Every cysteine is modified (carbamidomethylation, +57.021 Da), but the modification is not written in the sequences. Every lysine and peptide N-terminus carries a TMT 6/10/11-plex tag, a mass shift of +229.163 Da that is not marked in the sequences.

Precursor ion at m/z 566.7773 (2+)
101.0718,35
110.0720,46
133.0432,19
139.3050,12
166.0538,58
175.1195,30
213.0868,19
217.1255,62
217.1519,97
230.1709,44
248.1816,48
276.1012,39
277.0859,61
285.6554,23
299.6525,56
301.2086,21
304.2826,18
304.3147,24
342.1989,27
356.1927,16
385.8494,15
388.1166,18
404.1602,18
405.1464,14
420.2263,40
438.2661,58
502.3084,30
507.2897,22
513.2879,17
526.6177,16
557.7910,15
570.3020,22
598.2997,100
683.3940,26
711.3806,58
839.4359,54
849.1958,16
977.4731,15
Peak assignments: imm. Q = 101.0718, imm. H = 110.0720, imm. C(cam) = 133.0432, y1 = 166.0538, intact tag = 230.1709, y2-H2O = 276.1012, y2-NH3 = 277.0859, b1 = 301.2086, b4²⁺ = 356.1927, y3-H2O = 404.1602, y3-NH3 = 405.1464, b5²⁺ = 420.2263, b2 = 438.2661, a3 = 570.3020, b3 = 598.2997, b4 = 711.3806, b5 = 839.4359
Call: AHCIQQM(ox) [near certain]
Mods: oxidation on M7 | Monoisotopic mass: 1131.5368 Da | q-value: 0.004 | Peptide ends: one end was not made by the enzyme | Residues whose order the peaks leave open: none

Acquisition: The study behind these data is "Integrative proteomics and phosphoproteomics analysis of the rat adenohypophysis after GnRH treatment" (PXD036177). Species: Rattus norvegicus. Experimental condition: material: adenohypophysis; multiplexed conditions: negative control and GnRH (gonadorelin) treated. The proteins had been digested by trypsin. Instrument: Q Exactive HF, HCD.